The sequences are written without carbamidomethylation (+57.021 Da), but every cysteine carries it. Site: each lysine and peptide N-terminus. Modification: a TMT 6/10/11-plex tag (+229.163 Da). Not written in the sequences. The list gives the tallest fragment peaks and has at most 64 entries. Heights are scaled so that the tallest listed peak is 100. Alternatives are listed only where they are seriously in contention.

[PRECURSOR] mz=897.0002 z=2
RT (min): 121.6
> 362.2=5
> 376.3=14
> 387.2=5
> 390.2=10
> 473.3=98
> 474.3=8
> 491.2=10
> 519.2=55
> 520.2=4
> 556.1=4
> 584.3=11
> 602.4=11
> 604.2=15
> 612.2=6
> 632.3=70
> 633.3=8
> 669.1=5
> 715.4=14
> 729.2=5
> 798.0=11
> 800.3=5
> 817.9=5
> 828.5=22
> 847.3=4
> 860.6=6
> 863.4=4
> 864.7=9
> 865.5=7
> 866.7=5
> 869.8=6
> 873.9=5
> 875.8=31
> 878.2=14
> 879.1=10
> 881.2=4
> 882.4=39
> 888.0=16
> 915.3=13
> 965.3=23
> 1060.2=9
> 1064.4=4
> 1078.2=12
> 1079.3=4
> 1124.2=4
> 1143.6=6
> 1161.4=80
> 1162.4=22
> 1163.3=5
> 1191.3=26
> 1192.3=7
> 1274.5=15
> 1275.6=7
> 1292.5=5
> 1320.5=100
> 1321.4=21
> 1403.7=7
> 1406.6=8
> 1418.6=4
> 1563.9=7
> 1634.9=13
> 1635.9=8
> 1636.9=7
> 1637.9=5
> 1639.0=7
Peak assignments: 376.3 y1, 473.3 y2, 602.4 y3, 715.4 y4, 878.2 y5, 965.3 y6, 1064.4 y7, 1161.4 y8, 1274.5 y9, 1403.7 y10, 390.2 b1, 519.2 b2, 632.3 b3, 729.2 b4, 828.5 b5, 915.3 b6, 1078.2 b7, 1191.3 b8, 1320.5 b9, 584.3 y3-H2O, 860.6 y5-H2O, 1143.6 y8-H2O, 1060.2 b7-H2O, 362.2 a1, 491.2 a2, 604.2 a3, 800.3 a5, 1292.5 a9, 888.0 p-H2O^2+, 474.3 y2 13C, 520.2 b2 13C, 633.3 b3 13C, 879.1 y5 13C, 1079.3 b7 13C, 1162.4 y8 13C, 1192.3 b8 13C, 1275.6 y9 13C, 1321.4 b9 13C
Matches:
- CELPVSYLEPK (99%)
Mass error: +0.7 ppm
Explained intensity: 78%

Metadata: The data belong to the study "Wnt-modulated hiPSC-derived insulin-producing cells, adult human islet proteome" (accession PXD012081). The sample comes from Homo sapiens. Experimental condition: run type: fraction series; material: hiPSC-derived pancreatic endocrine cells and adult pancreatic islets (mixed in TMT pool); extract: basic pH reversed-phase peptide fraction. The peptides result from digestion with trypsin. Fragmentation was carried out by CID, with Orbitrap Fusion as the instrument. Fragment tolerance: 0.5 m/z.